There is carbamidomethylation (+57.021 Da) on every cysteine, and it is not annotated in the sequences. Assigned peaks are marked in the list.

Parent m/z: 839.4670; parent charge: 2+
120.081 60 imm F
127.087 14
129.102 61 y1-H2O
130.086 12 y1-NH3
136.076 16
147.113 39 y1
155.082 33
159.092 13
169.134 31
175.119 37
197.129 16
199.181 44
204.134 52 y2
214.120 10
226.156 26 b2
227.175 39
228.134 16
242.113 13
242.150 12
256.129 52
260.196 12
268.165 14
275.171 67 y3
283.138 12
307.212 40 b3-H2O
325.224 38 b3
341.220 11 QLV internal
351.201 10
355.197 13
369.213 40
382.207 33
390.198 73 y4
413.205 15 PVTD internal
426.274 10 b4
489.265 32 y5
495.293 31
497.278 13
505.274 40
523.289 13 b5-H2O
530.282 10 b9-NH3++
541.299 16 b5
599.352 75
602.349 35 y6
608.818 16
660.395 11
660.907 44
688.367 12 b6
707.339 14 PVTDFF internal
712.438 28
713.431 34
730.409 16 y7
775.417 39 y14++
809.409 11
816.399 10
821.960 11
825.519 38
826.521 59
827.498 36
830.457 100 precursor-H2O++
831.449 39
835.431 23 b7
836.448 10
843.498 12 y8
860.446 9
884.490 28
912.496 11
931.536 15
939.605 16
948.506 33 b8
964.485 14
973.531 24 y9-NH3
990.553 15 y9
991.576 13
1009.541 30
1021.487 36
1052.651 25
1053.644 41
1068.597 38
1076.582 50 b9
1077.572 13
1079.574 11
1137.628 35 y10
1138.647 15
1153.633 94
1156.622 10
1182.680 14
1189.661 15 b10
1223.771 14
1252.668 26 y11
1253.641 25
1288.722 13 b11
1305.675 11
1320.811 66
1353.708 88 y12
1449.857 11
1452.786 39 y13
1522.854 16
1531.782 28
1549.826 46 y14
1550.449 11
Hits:
1. KPVTDFFLQLVDAGK, 99%
Mods: none | Molecular formula: C79H124N18O22 | Calculated mass: 1676.9138 Da | Mass error: +3.4 ppm | Intensity explained: 43% | Bond coverage: 14 of 14 | Source protein: Leucine-rich PPR motif-containing protein, mitochondrial (LRPPRC, P42704) | Position in protein: 1252-1266 | Protein's organism: Homo sapiens | Stretches of unproven order: none

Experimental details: Sample from Homo sapiens. Experimental condition: run type: fraction series; strain: Hep3B; material: cells; health: hepatocellular carcinoma; method: Q Exactive, data-dependent LC-MS/MS; fraction: fraction 18. The method of fragmentation was HCD.